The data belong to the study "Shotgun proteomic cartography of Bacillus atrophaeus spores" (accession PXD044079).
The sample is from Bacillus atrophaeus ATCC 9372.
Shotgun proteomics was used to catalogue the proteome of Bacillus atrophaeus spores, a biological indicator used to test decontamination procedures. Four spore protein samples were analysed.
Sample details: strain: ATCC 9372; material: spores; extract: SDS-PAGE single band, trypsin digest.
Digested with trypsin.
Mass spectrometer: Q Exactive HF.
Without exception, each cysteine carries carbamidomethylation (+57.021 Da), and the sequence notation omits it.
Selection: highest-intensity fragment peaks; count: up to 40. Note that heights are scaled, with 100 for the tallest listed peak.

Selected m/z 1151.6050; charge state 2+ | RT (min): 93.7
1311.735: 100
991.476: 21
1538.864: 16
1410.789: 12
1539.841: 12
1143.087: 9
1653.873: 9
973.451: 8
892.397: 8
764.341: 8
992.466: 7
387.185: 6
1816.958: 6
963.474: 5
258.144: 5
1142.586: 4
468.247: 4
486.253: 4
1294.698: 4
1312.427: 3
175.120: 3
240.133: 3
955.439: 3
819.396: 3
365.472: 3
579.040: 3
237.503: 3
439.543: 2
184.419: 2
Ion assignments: y1 = 175.120 | b2-H2O = 240.133 | b2 = 258.144 | b3 = 387.185 | b4-H2O = 468.247 | b4 = 486.253 | b6 = 764.341 | b8 = 892.397 | a9 = 963.474 | b9-H2O = 973.451 | b9 = 991.476 | p-H2O^2 = 1142.586 | p-NH3^2 = 1143.087 | y13-NH3 = 1294.698 | y13 = 1311.735 | y14 = 1410.789 | y16 = 1538.864 | y17 = 1653.873 | y18 = 1816.958
Suggested sequence: EKEVYDGAVPSGNSVAAVQLLR
Confidence: 0.90
Mods: none
Explained intensity: 85%
Bonds covered: 8 of 21
Source protein: Spermatogenesis-associated protein 20-like TRX domain-containing protein (BATR1942_18470, A0ABM5M3A2)
Protein's organism: Bacillus atrophaeus
Residues the ladder does not order: E1-K2, G7-A8, P10-L21